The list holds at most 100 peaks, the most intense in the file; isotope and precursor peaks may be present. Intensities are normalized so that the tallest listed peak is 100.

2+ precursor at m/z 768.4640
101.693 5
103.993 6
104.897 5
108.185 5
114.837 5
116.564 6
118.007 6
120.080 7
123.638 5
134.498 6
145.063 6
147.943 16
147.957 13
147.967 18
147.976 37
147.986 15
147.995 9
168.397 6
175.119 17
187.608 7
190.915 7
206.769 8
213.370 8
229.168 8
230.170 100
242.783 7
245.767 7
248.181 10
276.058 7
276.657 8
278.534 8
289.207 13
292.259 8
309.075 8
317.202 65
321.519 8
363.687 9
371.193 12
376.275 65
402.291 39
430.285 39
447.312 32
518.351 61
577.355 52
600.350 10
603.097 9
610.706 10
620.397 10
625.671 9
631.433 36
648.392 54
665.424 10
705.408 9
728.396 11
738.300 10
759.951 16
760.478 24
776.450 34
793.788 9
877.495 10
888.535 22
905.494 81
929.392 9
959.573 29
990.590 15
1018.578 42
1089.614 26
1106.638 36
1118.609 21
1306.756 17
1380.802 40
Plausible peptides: {"[TMT6plex]-SIFAQEIAAK[TMT6plex]": "99%"}
Mods: a TMT 6/10/11-plex tag on the N-terminus and a TMT 6/10/11-plex tag on K10
Molecular formula: C65[13C]8H120N14[15N]2O19
Calculated mass: 1534.9125 Da
Mass error: +0.6 ppm
Bond coverage: 9 of 9
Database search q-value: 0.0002
From protein: RNA polymerase II associated protein 1 (RPAP1, A0A8I3Q7V9)
Residues: 150-159
Organism: Canis lupus
Neutral mass: 1534.913 Da
Order taken from the database: none
Peak annotations: 376.275 y1+, 447.312 y2+, 518.351 y3+, 631.433 y4+, 760.478 y5+, 888.535 y6+, 959.573 y7+, 1106.638 y8+, 317.202 b1+, 430.285 b2+, 577.355 b3+, 648.392 b4+, 776.450 b5+, 905.494 b6+, 1018.578 b7+, 1089.614 b8+, 289.207 a1+, 402.291 a2+, 620.397 a4+, 877.495 a6+, 759.951 parent-NH3++, 371.193 internal QEI, 120.080 imm. F, 230.170 intact tag

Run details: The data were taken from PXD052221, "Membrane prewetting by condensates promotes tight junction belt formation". Organism(s): Canis lupus familiaris. Sample conditions: strain: MDCK-II. Enzyme used for proteolysis: trypsin. The measurements were made on Orbitrap Fusion Lumos.